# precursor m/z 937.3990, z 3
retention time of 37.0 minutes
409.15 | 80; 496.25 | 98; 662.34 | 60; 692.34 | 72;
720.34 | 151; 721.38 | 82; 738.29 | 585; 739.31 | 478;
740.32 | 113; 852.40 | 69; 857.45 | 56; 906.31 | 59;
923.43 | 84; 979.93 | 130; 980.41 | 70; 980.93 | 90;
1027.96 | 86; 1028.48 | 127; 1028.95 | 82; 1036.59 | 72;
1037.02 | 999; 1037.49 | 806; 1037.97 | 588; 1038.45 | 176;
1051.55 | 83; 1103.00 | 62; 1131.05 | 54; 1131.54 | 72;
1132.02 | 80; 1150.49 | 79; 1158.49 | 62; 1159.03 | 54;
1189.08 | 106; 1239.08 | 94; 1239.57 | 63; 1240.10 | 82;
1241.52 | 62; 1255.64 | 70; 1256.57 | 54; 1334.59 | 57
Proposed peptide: DAFTDGMPFDGSSVQGFQAINESDM[+15.9949]K [99%]
PTMs: oxidation on M25
Mass error: -3.4 ppm
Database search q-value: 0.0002
Source protein: Glutamine synthetase (Blon_1893, B7GTQ8)
Organism: Bifidobacterium longum
Fragment assignments: 409.15 y3; 496.25 y4; 739.31 y6; 852.40 y7; 923.43 y8; 1051.55 y9; 1255.64 y11; 692.34 y12^2; 857.45 y16^2; 1131.05 y21^2; 1239.08 y23^2; 738.29 b7; 1241.52 b12; 1036.59 b20^2; 1158.49 b22^2; 720.34 b7-18; 721.38 b7-18+i; 740.32 y6+i; 1256.57 y11+i

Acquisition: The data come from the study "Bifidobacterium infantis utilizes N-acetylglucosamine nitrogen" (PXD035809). The study covers Bifidobacterium longum subsp. infantis and Bifidobacterium longum subsp. infantis ATCC 15697 = JCM 1222 = DSM 20088. The study tests whether Bifidobacterium longum subsp. infantis can use the nitrogen in N-acetylglucosamine (NAG), an amino sugar residue of human milk oligosaccharides, as a nitrogen source. The type strain was grown in modified MRS with complex nitrogen, L-cysteine only, or L-cysteine plus NAG, in triplicate. Some cultures carried 15N-labeled NAG or 15N-labeled L-cysteine so that incorporation into the proteome could be tracked and compared. Sample details: strain: ATCC 15697 (UMA 272); material: cells; medium: modified MRS with L-cysteine 0.03% only; time: mid-exponential phase. The proteins underwent trypsin digestion. Measurements were performed with Orbitrap Fusion as the instrument. Low-resolution MS/MS; allow 0.5 m/z on fragment masses.